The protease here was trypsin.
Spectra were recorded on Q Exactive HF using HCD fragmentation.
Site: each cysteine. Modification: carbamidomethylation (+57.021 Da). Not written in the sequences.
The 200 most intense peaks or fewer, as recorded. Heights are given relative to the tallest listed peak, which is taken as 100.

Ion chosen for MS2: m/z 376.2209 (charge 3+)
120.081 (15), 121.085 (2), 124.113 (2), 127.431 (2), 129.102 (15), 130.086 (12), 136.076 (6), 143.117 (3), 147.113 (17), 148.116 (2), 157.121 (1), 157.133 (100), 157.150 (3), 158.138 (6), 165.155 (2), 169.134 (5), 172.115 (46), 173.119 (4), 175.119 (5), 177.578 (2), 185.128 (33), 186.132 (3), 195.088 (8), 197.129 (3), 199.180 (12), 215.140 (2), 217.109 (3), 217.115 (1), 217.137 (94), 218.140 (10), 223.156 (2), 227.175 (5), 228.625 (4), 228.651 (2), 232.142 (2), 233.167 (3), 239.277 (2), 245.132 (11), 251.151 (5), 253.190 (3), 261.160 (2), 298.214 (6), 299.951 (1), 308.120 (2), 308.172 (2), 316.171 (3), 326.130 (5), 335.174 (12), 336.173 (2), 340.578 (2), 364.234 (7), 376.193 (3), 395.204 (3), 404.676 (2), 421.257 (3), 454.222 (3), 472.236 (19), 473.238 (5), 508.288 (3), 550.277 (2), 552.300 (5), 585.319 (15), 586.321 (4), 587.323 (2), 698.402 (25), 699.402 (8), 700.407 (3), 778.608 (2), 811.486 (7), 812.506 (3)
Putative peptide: MLAILLHGMK 0.99
Formula: C51H91N13O11S2
Calculated monoisotopic mass: 1125.6402 Da
Precursor error: +0.6 ppm
Explained intensity: 47%
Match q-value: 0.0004
Precursor neutral mass: 1125.641 Da
Assignments: y1-H2O (129.102); y1-NH3 (130.086); y1 (147.113); y1 13C (148.116); a2 (217.137); a2 13C (218.140); b2 (245.132); internal LAI (298.214); internal LHG (308.172); b3 (316.171); internal HGM (326.130); y3 (335.174); internal LLH (364.234); internal LLHG (421.257); y4-H2O (454.222); y4 (472.236); y4 13C (473.238); y5 (585.319); y5 13C (586.321); y5 13C2 (587.323); y6 (698.402); y6 13C (699.402); y6 13C2 (700.407); y7 (811.486)